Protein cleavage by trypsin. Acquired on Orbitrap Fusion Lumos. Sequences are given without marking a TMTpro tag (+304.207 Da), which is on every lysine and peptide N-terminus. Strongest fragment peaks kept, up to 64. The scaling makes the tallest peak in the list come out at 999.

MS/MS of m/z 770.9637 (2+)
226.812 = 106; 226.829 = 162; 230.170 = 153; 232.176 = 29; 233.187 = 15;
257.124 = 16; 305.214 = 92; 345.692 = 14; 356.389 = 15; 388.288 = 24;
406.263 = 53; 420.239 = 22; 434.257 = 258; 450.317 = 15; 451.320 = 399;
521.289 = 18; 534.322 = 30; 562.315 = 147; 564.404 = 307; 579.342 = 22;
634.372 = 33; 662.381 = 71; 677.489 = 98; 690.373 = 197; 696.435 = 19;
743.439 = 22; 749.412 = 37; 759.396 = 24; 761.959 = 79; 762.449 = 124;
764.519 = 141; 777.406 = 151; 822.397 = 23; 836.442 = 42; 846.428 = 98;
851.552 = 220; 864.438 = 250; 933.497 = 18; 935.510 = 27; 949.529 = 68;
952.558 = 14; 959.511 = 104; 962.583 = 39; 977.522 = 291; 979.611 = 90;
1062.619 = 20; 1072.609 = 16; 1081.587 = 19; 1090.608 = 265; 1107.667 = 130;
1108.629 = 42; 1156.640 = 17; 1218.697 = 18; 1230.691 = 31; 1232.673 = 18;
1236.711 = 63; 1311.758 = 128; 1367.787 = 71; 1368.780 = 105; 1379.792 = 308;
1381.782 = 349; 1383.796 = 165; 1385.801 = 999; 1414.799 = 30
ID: EQQSSILK
ID confidence: 99%
Close rivals: none in contention
Modifications: only the fixed ones; Error: +0.7 ppm; Matched intensity: 55%; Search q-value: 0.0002; Precursor neutral mass: 1539.913 Da; Residues whose order the peaks leave open: none
Interpreted peaks:
internal QQ: 257.124
tag ion: 305.214
a1+: 406.263
b1+: 434.257
y1+: 451.320
a2+: 534.322
b2+: 562.315
y2+: 564.404
a3+: 662.381
y3+: 677.489
b3+: 690.373
a4+: 749.412
b4-H2O+: 759.396
prec-H2O++: 761.959
prec-NH3++: 762.449
y4+: 764.519
b4+: 777.406
a5+: 836.442
b5-H2O+: 846.428
y5+: 851.552
b5+: 864.438
a6+: 949.529
b6-H2O+: 959.511
y6-NH3+: 962.583
b6+: 977.522
y6+: 979.611
b7+: 1090.608
y7+: 1107.667